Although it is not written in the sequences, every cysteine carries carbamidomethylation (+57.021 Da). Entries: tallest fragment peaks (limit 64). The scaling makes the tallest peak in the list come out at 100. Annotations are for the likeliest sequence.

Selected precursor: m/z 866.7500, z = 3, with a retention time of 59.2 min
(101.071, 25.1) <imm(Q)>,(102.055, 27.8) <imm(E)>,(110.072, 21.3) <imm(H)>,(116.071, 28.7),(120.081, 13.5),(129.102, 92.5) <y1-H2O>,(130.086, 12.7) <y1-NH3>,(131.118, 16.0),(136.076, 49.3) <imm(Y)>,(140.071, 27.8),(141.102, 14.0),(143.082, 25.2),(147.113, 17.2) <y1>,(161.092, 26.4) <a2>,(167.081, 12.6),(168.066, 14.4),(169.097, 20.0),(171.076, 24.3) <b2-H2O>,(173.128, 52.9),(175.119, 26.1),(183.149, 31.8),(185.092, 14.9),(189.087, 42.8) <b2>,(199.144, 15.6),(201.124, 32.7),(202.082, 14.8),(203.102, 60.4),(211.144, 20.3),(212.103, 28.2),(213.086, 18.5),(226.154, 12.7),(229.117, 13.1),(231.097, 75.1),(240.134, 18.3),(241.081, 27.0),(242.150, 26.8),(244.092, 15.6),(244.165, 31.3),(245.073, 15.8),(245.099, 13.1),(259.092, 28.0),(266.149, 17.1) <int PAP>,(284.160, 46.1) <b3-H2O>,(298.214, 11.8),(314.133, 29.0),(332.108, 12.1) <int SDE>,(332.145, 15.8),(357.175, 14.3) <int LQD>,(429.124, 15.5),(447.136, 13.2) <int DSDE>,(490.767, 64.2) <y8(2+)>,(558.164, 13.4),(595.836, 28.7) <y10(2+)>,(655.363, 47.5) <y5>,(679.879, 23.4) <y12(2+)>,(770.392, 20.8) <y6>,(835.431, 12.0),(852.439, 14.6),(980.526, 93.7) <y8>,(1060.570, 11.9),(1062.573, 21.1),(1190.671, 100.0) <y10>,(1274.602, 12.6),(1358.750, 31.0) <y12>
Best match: STLQDSDEYSNPAPLPLDQHSRK
Probability correct: 90%
Next best: none close
Formula: C110H172N32O41
Calculated mass: 2597.2358 Da
Mass error: -2.9 ppm
Explained intensity: 48%
Protein's organism: Homo sapiens

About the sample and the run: Sampled organism(s): Homo sapiens. Experimental condition: material: peripheral blood mononuclear cells; treatment: untreated control; extract: cytoplasmic proteins; method: LC-MS/MS, Q Exactive. Digestion of the proteins employed trypsin. MS2 fragmentation method: HCD.